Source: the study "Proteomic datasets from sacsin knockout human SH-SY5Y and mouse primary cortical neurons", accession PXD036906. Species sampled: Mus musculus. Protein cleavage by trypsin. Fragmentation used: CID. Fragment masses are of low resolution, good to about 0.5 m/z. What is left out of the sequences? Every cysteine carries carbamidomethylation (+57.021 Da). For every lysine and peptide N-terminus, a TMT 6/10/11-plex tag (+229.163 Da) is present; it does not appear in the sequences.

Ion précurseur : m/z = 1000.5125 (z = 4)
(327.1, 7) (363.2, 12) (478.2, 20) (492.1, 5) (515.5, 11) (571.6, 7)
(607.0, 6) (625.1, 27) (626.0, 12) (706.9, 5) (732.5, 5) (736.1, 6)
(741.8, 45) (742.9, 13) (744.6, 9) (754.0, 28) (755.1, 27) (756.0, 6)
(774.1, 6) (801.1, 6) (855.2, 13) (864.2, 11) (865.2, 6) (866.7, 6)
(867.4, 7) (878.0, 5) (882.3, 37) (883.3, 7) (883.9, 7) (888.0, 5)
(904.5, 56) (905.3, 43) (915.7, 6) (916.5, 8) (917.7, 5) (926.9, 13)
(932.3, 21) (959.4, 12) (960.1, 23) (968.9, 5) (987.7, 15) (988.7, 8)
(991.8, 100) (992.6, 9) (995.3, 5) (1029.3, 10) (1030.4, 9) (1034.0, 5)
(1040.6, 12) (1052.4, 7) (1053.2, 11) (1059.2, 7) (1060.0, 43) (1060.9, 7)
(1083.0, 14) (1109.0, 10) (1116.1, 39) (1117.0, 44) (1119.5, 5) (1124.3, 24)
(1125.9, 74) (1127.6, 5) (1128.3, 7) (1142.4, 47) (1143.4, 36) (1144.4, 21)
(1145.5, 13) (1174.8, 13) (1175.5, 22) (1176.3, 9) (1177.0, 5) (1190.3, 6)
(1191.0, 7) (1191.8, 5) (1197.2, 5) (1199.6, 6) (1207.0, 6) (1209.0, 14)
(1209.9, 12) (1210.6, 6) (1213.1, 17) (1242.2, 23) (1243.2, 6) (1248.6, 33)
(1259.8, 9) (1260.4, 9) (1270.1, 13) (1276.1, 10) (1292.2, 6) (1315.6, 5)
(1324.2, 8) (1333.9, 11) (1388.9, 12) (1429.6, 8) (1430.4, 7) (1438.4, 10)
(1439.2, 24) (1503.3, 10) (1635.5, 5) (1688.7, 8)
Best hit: LSELEDLLPSRPEVPNVIGETEEVELQEFDSTR, 99%
PTMs: only the fixed ones | Chemical formula: C171[13C]4H281N42[15N]O63 | Bonds covered: 21 of 32 | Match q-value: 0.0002 | Measured neutral mass: 3998.021 Da | Residues the ladder does not order: L1-E5, P9-R11, P15-V17, G19-E20, S31-R33
Matched peaks:
| m/z | ion |
|---|---|
| 363.2 | y3 +STR |
| 478.2 | y4 +D |
| 625.1 | y5 +F |
| 754.0 | y6 +E |
| 882.3 | y7 +Q |
| 995.3 | y8 +L |
| 1124.3 | y9 +E |
| 1210.6 | y21^2 |
| 801.1 | b5 |
| 916.5 | b6 +D |
| 1029.3 | b7 +L |
| 1142.4 | b8 +L |
| 741.8 | b11^2 +PSR |
| 855.2 | b13^2 +PE |
| 904.5 | b14^2 +V |
| 1060.0 | b17^2 +PNV |
| 1116.1 | b18^2 +I |
| 1209.0 | b20^2 +GE |
| 1259.8 | b21^2 +T |
| 1324.2 | b22^2 +E |
| 1388.9 | b23^2 +E |
| 1438.4 | b24^2 +V |
| 607.0 | y5-H2O |
| 736.1 | y6-H2O |
| 864.2 | y7-H2O |
| 932.3 | y16-H2O^2 |
| 626.0 | y5+i |
| 883.3 | y7+i |
| 1143.4 | b8+i |